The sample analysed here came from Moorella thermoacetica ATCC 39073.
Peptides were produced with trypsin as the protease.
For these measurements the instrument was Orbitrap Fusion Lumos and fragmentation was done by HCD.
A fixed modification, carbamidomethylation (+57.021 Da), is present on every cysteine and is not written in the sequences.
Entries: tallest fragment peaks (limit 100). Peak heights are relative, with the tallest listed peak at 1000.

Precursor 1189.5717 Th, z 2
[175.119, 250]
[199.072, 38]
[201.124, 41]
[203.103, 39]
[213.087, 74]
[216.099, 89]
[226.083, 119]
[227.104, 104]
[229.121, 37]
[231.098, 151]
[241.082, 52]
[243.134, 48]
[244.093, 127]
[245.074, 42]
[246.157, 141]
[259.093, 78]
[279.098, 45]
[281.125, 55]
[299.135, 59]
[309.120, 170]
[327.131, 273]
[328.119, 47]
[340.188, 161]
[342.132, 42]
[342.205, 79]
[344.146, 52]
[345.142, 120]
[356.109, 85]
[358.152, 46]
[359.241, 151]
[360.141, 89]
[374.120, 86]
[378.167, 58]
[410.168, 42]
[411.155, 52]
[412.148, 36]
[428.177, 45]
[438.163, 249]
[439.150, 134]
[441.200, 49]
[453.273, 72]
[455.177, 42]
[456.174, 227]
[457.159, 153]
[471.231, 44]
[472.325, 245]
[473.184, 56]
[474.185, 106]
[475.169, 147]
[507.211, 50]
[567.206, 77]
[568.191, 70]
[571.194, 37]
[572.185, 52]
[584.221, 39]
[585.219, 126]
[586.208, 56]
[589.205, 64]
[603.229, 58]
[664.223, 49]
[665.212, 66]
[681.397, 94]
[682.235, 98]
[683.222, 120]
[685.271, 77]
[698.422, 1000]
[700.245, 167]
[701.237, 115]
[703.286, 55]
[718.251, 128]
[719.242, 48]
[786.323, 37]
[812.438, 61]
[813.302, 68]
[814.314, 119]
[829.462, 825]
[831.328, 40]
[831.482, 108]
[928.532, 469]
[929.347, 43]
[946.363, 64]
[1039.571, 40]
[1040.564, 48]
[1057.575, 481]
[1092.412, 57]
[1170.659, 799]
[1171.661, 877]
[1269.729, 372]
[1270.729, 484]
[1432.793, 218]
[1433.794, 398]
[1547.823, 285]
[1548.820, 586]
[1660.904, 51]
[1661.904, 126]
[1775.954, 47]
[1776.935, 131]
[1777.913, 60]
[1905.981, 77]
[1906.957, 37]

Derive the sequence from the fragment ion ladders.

The uncharged mass of the precursor at m/z 1189.5717 (2+) is 2377.129 Da.

The y ladder begins at 19.018 (water plus a proton) and is read from the C-terminus:
y1 175.119: +156.101 = R
y2 246.157: +71.038 = A
y3 359.241: +113.084 = L/I
y4 472.325: +113.084 = L/I
y6 698.422: +226.097 = a gap that fits E + P (order open)
y7 829.462: +131.040 = M
y8 928.532: +99.070 = V
y9 1057.575: +129.043 = E
y10 1170.659: +113.084 = L/I
y11 1269.729: +99.070 = V
y12 1432.793: +163.064 = Y
y13 1547.823: +115.030 = D
y14 1660.904: +113.081 = L/I
The gap from the last y ion to the whole peptide (MH+) is 717.23, which corresponds to residues not identified by this step

From a start of one proton (1.007), the b ions read from the N-terminal end:
b2 244.093: +243.086 = a gap that fits D + Q, or E + N, or G + W (order open)
b3 345.142: +101.049 = T
b4 474.185: +129.043 = E
b5 603.229: +129.044 = E
b6 718.251: +115.022 = D
b8 946.363: +228.112 = a gap that fits D + L/I, or E + V, or M + P (order open)

These singly charged ions give only part of the sequence: [243.086 Da]TEEDLDYVLEVM[226.097 Da]LLAR. Leu and Ile weigh the same, so both are written L.

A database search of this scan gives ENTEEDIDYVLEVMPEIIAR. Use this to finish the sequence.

EN weighs 243.086, for the gap of 243.086.
PE weighs 226.095, for the gap of 226.097.
The whole peptide comes to 2377.136 Da, against 2377.129 measured.

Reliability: 99%
Fragment matches: 175.119 is y1 | 246.157 is y2 | 359.241 is y3 | 472.325 is y4 | 698.422 is y6 | 829.462 is y7 | 928.532 is y8 | 1057.575 is y9 | 1170.659 is y10 | 1269.729 is y11 | 1432.793 is y12 | 1547.823 is y13 | 1660.904 is y14 | 244.093 is b2 | 345.142 is b3 | 474.185 is b4 | 603.229 is b5 | 718.251 is b6 | 946.363 is b8 | 681.397 is y6-NH3 | 812.438 is y7-NH3 | 1039.571 is y9-H2O | 226.083 is b2-H2O | 327.131 is b3-H2O | 456.174 is b4-H2O | 457.159 is b4-NH3 | 585.219 is b5-H2O | 700.245 is b6-H2O | 814.314 is b7-NH3 | 929.347 is b8-NH3 | 1092.412 is b9-NH3 | 216.099 is a2 | 201.124 is int DI-CO | 203.103 is int TE-CO | 213.087 is int TE-H2O | 227.104 is int PE | 229.121 is int DI | 231.098 is int TE | 241.082 is int EE-H2O | 243.134 is int LE | 259.093 is int EE | 279.098 is int DY | 340.188 is int PEI | 342.132 is int TEE-H2O | 342.205 is int VLE | 344.146 is int DID | 356.109 is int EED-H2O | 360.141 is int TEE | 374.120 is int EED | 378.167 is int DYV | 453.273 is int PEII | 471.231 is int MPEI | 475.169 is int TEED | 507.211 is int DIDY | 1171.661 is y10 13C | 1270.729 is y11 13C